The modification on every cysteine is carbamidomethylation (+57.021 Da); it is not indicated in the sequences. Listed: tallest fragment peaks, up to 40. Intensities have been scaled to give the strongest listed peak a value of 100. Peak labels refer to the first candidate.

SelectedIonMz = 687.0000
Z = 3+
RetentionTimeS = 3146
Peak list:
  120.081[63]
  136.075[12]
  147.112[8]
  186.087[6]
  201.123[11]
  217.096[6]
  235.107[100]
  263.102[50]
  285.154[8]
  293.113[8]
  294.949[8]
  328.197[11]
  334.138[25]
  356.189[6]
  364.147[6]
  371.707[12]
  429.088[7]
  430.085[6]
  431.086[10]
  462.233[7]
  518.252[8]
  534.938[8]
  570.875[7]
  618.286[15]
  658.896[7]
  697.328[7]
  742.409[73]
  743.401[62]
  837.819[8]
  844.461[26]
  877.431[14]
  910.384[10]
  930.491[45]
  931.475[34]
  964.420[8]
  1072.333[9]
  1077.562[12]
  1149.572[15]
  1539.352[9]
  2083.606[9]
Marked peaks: 147.112 is y1 | 742.409 is y6 | 371.707 is y6 2+ | 930.491 is y8 | 1077.562 is y9 | 263.102 is b2 | 334.138 is b3 | 618.286 is b6 | 910.384 is b8 | 235.107 is a2 | 186.087 is int(AN) | 285.154 is int(ANV) | 293.113 is int(YE) | 356.189 is int(AANV) | 364.147 is int(YEA) | 120.081 is immonium F | 136.075 is immonium Y
Possible sequences:
1. DFAANVYEAFSTPQQLEK selected as M+1 [good, 90%]
PTMs: none
Calculated monoisotopic mass: 2056.9742 Da
Explained intensity: 61%
Backbone bonds with an ion: 8 of 17
Organism: Homo sapiens
Measured neutral mass: 2057.978 Da (M+1 peak)
Residues the ladder does not order: D1-F2, A4-V6, Y7-E8, S11-T12, P13-E17

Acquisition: Source species: Homo sapiens. Proteolysis was carried out with trypsin. The fragmentation method was HCD.